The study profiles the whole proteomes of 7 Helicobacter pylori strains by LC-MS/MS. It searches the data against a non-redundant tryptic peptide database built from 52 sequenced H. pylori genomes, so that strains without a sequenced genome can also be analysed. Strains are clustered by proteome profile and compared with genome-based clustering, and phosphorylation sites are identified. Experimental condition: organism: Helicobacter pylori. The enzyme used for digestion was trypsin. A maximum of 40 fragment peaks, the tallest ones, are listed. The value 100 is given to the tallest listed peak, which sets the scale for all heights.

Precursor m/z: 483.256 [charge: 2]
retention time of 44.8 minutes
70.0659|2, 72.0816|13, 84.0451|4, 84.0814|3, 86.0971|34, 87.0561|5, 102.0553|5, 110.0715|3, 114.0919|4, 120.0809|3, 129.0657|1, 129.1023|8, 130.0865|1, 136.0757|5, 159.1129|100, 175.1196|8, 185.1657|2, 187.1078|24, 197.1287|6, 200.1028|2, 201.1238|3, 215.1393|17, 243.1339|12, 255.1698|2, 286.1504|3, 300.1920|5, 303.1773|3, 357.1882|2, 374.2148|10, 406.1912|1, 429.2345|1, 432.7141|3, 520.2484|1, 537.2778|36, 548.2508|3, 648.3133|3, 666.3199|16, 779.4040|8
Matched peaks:
V immonium 72.0816
E-H2O immonium 84.0451
L/I immonium 86.0971
E immonium 102.0553
Y immonium 136.0757
a2+ 159.1129
y1+ 175.1196
b2+ 187.1078
internal AQ 200.1028
internal LE-CO 215.1393
internal LE 243.1339
y2-NH3+ 286.1504
b3+ 300.1920
y2+ 303.1773
y3-NH3+ 357.1882
y3+ 374.2148
b4+ 429.2345
y4-NH3+ 520.2484
y4+ 537.2778
y5-H2O+ 648.3133
y5+ 666.3199
y6+ 779.4040
Putative peptide: SVLEYAQR
Estimated confidence: 0.99
Modifications: none
Formula: C42H68N12O14
Monoisotopic mass: 964.4978 Da
Intensity explained: 86%
Bonds covered: 6 of 7
Stretches of unproven order: S1-V2